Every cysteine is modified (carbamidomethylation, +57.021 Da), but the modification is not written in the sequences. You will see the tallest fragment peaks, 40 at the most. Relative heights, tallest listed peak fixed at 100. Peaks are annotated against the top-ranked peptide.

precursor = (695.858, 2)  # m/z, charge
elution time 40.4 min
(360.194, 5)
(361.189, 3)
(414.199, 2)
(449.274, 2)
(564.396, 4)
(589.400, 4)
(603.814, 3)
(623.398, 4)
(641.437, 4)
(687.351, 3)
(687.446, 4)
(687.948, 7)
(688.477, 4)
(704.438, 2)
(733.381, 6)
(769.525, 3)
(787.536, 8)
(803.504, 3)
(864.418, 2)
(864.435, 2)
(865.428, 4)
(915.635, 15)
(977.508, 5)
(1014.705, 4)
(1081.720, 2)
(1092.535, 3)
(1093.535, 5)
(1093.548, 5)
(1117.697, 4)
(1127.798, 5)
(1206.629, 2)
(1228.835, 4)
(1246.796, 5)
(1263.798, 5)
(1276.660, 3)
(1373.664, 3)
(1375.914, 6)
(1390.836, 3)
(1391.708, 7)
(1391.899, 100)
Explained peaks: 733.38 is y6, 864.42 is y7, 977.51 is y8, 1092.54 is y9, 1276.66 is y11, 414.20 is b4, 687.35 is p-NH3++
Leading candidate: NAIDLMN(deam)DLKSR, 60%; alternatively other, 40%
Observed mass: 1389.701 Da

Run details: Biological source: Chryseobacterium nematophagum. The sample: material: culture supernatant (secreted proteins); genotype: wild type; time: overnight culture; extract: TCA precipitation. The protease here was trypsin. What were the spectra measured on? timsTOF HT.